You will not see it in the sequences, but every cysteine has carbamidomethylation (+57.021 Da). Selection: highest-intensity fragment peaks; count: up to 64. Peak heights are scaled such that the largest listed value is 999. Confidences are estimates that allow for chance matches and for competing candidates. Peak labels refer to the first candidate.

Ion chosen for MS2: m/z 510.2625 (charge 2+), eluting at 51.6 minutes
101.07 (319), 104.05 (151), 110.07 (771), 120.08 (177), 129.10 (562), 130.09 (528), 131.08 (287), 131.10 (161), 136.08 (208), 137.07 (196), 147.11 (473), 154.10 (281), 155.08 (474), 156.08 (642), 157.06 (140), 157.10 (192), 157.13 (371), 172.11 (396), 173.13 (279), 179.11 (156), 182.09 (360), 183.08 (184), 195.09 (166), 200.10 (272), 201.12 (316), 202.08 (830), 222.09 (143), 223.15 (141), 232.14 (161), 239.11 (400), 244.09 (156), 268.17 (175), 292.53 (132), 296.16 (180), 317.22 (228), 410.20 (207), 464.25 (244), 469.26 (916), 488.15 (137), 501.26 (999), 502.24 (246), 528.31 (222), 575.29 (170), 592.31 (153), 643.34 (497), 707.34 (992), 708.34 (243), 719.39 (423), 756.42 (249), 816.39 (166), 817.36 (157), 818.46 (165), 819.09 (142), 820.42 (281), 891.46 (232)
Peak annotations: y1 at 147.11, y3 at 317.22, y4 at 464.25, y5 at 592.31, y6 at 707.34, y7 at 820.42, y8 at 891.46, b2 at 200.10, y1-H2O at 129.10, y1-NH3 at 130.09, y5-CH4SO at 528.31, y5-NH3 at 575.29, y6-CH4SO at 643.34, y7-CH4SO at 756.42, b2-H2O at 182.09, b2-NH3 at 183.08, b3-NH3 at 296.16, b4-H2O at 410.20, a1 at 101.07, a2 at 172.11, prec-H2O^2 at 501.26, Imm-M at 104.05
Shortlist:
  QAIDQM(ox)GLK | near certain
Modifications: oxidation on M6; Explained intensity: 45%; Cleavages seen: 7 of 8; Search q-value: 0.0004; Residues whose order the peaks leave open: G7-L8

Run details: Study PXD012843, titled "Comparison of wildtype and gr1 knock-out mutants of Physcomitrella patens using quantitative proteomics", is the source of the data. organism=Physcomitrium patens. Sample details: material: protonema; treatment: high light; time: 1 h; mixed genotypes: wild type background (plastid roGFP2 sensor line) and gr1 knockout. Enzymatic digestion was performed using trypsin. Setup: Q Exactive, HCD.